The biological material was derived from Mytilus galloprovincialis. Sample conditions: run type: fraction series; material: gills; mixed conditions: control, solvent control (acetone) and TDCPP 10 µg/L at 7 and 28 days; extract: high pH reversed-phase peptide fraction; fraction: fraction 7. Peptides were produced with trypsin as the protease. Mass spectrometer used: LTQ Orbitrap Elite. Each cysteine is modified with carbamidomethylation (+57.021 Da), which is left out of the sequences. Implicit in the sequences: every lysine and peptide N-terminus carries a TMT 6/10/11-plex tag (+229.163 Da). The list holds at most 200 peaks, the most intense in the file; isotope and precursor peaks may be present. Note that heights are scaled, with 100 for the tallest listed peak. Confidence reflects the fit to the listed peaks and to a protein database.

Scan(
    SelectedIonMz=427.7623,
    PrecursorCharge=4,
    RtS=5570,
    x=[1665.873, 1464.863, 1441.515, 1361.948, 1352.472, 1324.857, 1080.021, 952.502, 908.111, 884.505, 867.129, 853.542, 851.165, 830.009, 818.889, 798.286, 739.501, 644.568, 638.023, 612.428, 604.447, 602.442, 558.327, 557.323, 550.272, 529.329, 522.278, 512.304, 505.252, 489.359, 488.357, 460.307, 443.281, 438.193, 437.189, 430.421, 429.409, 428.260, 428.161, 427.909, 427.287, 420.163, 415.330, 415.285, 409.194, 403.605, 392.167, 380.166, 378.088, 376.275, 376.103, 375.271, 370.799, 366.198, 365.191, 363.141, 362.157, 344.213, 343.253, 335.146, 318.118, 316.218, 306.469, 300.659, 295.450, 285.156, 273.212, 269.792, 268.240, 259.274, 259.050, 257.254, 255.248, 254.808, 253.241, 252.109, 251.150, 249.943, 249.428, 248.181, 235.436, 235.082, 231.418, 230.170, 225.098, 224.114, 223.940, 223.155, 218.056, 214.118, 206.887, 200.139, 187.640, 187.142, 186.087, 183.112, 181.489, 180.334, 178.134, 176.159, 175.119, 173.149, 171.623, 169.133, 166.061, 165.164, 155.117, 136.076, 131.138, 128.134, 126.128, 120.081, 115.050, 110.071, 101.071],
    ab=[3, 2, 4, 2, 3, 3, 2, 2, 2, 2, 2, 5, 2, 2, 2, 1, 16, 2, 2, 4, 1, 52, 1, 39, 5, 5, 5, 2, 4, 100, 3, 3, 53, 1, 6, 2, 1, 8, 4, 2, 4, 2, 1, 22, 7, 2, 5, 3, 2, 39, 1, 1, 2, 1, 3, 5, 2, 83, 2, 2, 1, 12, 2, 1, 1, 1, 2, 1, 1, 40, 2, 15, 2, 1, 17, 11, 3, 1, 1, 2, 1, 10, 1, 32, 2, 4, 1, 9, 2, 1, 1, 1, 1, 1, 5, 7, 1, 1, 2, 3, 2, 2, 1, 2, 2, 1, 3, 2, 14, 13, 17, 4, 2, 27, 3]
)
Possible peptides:
  NVNLGQNHILK (0.99)
Mods: only the fixed ones
Calculated monoisotopic mass: 1707.0197 Da
Mass error: +0.2 ppm
From protein: Putative C1q domain containing protein MgC1q11 (MgC1q11, F0V448)
Position in protein: 65-75
Species: Mytilus galloprovincialis
Precursor neutral mass: 1707.020 Da
Residues whose order the peaks leave open: L4-Q6
Fragment assignments: 101.071 [Imm-Q] | 110.071 [Imm-H] | 126.128 [reporter] | 128.134 [reporter] | 131.138 [reporter] | 186.087 [GQ internal] | 214.118 [VN internal] | 223.155 [HI-CO internal] | 224.114 [NH-CO internal] | 230.170 [tag ion] | 251.150 [HI internal] | 252.109 [NH internal] | 285.156 [NLG internal] | 316.218 [a1] | 344.213 [b1] | 365.191 [NHI internal] | 366.198 [NHI internal iso1] | 376.275 [y1] | 380.166 [QNH internal] | 415.285 [a2] | 437.189 [GQNH internal] | 438.193 [GQNH internal iso1] | 443.281 [b2] | 489.359 [y2] | 529.329 [a3] | 557.323 [b3] | 558.327 [b3 iso1] | 602.442 [y3] | 739.501 [y4] | 853.542 [y5] | 952.502 [b7-NH3]